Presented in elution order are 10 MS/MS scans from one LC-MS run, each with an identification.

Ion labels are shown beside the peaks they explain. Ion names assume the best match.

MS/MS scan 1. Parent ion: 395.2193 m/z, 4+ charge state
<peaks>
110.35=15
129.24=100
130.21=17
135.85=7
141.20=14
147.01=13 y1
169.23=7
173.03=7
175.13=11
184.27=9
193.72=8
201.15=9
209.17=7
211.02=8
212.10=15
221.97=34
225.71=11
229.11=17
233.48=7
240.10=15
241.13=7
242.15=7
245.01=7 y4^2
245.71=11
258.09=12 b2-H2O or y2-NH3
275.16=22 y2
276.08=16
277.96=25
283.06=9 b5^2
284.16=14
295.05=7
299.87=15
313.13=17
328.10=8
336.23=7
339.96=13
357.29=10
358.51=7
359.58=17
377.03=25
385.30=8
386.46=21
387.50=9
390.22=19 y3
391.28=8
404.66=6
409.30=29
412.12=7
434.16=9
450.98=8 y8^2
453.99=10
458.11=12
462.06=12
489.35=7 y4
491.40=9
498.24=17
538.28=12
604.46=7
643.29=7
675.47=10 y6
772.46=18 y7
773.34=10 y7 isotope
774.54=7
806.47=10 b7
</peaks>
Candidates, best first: {"M[Oxidation]KTTSLKPADVDKK": "99%"}
Modifications: oxidation on M1; Calculated monoisotopic mass: 1576.8494 Da; Source protein: Large ribosomal subunit protein uL13 (rplM, A9W605); Protein positions: 1-14

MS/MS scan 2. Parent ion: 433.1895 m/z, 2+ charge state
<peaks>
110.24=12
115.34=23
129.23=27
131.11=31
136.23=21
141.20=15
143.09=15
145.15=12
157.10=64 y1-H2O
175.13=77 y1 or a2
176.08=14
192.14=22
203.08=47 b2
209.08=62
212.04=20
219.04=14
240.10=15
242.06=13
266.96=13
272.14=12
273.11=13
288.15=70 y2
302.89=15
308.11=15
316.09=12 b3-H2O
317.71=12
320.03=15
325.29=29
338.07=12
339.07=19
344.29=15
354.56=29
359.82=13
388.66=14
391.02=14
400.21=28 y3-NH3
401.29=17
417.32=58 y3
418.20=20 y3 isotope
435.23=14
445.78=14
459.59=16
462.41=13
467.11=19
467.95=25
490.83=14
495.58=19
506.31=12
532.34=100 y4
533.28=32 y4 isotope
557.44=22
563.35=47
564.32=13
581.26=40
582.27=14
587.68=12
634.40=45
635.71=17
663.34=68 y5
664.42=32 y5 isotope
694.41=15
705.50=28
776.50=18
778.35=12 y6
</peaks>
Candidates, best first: {"SDMDELR": "99%"}
Modifications: none; Calculated monoisotopic mass: 864.3647 Da

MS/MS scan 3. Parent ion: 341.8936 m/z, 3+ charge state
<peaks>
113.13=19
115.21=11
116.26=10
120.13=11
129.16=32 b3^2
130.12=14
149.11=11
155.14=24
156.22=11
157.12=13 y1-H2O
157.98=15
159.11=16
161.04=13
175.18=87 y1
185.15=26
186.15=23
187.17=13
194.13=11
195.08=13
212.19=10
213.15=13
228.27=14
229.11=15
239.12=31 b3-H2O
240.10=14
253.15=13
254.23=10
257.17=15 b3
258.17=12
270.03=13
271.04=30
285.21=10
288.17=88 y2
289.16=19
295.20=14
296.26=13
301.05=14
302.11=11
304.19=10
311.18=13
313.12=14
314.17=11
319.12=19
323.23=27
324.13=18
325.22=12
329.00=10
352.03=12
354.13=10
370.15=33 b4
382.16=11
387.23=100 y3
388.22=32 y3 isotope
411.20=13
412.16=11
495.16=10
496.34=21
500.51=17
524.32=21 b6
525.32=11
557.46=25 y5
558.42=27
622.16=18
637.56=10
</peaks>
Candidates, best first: {"GKAIPGLVLR": "99%"}
Modifications: none; Calculated monoisotopic mass: 1022.6600 Da

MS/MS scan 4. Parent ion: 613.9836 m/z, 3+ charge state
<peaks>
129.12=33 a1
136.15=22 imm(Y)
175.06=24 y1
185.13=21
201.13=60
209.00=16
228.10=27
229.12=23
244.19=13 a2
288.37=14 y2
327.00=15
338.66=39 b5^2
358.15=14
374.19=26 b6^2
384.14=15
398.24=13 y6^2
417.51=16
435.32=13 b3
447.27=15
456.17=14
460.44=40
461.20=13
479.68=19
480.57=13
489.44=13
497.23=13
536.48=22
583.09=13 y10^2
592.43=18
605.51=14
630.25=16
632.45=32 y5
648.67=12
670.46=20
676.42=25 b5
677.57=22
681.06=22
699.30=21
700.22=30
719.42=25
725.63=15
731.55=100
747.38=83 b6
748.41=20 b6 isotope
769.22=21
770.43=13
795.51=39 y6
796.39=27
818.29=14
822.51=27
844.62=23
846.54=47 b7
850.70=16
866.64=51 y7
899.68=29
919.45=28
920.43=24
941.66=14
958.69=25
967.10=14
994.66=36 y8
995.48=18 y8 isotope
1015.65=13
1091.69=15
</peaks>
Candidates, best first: {"RDYIQAVQAYNTEIR": "99%"}
Modifications: none; Calculated monoisotopic mass: 1838.9275 Da

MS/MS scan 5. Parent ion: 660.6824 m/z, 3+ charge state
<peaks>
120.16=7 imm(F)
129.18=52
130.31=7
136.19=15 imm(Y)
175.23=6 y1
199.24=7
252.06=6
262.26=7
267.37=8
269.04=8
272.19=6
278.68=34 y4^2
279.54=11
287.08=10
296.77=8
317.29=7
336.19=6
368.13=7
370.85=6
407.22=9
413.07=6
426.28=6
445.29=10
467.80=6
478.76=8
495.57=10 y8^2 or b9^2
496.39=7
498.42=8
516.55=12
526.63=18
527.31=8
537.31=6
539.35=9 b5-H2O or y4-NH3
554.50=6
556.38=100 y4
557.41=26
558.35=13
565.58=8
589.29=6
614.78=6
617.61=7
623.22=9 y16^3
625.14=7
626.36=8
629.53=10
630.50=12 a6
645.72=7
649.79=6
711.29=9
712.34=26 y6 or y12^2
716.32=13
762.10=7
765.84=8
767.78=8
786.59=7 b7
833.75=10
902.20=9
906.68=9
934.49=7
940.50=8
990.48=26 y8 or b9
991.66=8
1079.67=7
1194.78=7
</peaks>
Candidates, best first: {"IKTLTTQGFYDGVPFHR": "90%"}
Modifications: none; Calculated monoisotopic mass: 1979.0265 Da; Source protein: Peptidyl-prolyl cis-trans isomerase (ppiB, A0A1S1P3R2); Protein positions: 33-49

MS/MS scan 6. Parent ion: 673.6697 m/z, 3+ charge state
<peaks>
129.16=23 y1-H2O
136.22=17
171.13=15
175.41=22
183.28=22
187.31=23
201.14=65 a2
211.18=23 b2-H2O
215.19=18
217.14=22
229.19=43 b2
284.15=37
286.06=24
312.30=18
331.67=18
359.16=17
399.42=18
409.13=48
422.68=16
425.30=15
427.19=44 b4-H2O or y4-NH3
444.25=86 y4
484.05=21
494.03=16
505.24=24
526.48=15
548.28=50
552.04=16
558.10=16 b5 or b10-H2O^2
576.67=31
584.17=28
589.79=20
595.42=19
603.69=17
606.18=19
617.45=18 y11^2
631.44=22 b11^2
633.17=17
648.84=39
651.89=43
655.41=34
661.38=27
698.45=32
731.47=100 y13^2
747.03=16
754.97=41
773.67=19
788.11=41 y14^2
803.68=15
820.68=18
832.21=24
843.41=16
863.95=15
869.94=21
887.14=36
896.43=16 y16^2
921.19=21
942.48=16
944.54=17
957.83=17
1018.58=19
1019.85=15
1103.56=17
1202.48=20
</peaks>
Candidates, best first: {"EVDTLLDEFAQKADPAEK": "90%"}
Modifications: none; Calculated monoisotopic mass: 2017.9844 Da

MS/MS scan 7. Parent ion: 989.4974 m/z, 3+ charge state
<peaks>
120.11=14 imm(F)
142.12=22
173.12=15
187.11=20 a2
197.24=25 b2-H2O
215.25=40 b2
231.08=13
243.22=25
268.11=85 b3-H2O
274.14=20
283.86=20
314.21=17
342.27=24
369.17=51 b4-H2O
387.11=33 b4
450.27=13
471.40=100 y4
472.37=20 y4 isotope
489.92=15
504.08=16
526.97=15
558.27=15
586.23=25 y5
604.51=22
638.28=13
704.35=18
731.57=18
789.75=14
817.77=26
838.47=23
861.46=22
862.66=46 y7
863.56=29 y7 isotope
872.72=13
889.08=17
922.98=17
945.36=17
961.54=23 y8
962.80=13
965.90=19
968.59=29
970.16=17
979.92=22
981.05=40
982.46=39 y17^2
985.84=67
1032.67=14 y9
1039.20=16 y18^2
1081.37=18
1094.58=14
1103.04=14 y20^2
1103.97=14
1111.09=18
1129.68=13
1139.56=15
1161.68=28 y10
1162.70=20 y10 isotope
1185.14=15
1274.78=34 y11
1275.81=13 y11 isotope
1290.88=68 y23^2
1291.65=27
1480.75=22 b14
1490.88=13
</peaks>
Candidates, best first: {"ITATPDYGALSDC[Carbamidomethyl]DLVIEAVFEDPKVK": "99%"}
Modifications: carbamidomethylation on C13; Calculated monoisotopic mass: 2965.4631 Da; Source protein: enoyl-CoA hydratase (TK0001_2491, A0A2N9AP60); Protein positions: 396-422

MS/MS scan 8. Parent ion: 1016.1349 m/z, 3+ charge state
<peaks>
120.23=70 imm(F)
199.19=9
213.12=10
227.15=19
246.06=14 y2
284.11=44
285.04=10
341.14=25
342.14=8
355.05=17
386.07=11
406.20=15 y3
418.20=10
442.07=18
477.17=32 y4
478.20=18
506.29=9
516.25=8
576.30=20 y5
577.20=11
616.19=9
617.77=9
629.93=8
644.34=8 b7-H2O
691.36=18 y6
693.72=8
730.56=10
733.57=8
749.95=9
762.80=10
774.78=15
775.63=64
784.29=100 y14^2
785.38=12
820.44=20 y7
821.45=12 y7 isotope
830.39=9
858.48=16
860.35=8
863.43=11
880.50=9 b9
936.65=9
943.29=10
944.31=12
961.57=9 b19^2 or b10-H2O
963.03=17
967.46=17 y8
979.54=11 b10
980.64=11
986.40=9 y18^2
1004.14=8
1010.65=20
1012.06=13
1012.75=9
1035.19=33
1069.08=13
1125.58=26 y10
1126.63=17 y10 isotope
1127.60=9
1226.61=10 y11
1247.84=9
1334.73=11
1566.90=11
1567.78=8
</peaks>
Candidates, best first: {"FGAGLDTFAVPDAAFPENTGTFEDVAC[Carbamidomethyl]RA": "90%"}
Modifications: carbamidomethylation on C27; Calculated monoisotopic mass: 3045.3815 Da; Source protein: Formylmethanofuran dehydrogenase subunit A (Mext_1826, A0ABF7PFH0); Protein positions: 520-548

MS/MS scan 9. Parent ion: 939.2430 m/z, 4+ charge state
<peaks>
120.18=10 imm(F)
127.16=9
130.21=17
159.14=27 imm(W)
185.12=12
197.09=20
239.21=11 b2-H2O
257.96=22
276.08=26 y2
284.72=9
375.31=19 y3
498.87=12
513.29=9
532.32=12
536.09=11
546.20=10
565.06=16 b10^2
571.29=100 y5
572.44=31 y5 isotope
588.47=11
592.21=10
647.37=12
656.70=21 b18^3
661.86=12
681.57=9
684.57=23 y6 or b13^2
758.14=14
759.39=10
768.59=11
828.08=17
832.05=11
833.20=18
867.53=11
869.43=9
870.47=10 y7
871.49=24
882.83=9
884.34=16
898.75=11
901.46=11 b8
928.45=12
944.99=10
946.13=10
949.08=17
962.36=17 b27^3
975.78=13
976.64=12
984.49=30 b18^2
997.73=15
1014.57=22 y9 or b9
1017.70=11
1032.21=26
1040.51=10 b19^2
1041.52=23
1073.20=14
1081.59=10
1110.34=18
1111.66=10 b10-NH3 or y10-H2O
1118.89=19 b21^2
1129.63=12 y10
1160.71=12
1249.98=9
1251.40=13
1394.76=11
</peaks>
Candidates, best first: {"QKVSESIEINAPADKVWAIVGNFQDGSWIPVVEK": "90%"}
Modifications: none; Calculated monoisotopic mass: 3752.9414 Da

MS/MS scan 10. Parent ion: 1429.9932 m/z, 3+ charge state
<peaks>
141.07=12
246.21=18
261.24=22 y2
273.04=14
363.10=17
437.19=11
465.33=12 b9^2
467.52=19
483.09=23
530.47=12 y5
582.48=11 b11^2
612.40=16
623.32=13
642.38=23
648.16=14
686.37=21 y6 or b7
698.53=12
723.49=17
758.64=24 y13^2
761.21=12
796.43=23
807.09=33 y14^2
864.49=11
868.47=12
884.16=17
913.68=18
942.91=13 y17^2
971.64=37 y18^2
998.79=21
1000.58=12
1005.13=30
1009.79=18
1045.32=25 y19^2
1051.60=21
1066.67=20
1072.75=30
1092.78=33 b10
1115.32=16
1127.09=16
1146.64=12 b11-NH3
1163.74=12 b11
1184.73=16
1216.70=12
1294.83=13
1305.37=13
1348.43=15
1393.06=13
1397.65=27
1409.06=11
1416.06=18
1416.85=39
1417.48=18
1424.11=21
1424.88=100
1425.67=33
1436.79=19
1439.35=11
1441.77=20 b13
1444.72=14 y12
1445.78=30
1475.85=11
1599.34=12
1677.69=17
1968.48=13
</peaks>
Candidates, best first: {"IGGGTNWGWYAYDPGTNLIYFGTGNPAPWNETMRPGDNK": "90%"}
Modifications: none; Calculated monoisotopic mass: 4286.9545 Da

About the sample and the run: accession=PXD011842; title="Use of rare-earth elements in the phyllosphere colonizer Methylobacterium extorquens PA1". The material is from Methylorubrum extorquens PA1. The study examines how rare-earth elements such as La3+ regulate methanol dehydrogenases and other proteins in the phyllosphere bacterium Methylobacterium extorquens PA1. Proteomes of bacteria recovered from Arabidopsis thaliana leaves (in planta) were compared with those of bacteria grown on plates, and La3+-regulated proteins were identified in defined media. Conditions of this sample: strain: PA1; material: bacterial cells. The peptides result from digestion with trypsin. The spectra come from Orbitrap Fusion, and fragmentation was by HCD. Fragment masses are of low resolution, good to about 0.5 m/z.